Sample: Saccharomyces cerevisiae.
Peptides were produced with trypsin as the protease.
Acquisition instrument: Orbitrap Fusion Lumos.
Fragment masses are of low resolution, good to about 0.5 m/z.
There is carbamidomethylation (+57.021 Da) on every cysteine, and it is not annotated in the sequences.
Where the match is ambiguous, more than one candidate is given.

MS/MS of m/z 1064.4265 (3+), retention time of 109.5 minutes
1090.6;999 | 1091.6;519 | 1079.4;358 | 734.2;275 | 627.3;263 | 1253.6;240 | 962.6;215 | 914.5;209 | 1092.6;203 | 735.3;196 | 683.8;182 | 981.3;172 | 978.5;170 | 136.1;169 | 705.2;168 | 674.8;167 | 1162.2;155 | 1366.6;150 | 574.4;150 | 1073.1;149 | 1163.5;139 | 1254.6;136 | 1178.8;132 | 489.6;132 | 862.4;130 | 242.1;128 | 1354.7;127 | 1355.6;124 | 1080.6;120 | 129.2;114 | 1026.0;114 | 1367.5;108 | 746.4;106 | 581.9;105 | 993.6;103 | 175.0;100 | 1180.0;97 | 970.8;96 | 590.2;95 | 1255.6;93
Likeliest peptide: (ac)-S(ph)DEEHT(ph)FETADAGSSATYPMQCSALRK
ID confidence: possible, 50%
Could also be: (ac)-S(ph)DEEHTFET(ph)ADAGSSATYPMQCSALRK (unlikely, 20%); (ac)-SDEEHT(ph)FET(ph)ADAGSSATYPMQCSALRK (unlikely, 5%)
The peaks do not settle the modification site.
Assigned peaks for the first candidate:
129.2  y1-H2O
136.1  imm. Y
574.4  y5
627.3  y10^2
683.8  b11-H3PO4^2
862.4  y7
993.6  y8
1079.4  b8-H3PO4
1080.6  b8-H3PO4 13C
1090.6  y9
1091.6  y9 13C
1253.6  y10
1254.6  y10 13C
1354.7  y11
1355.6  y11 13C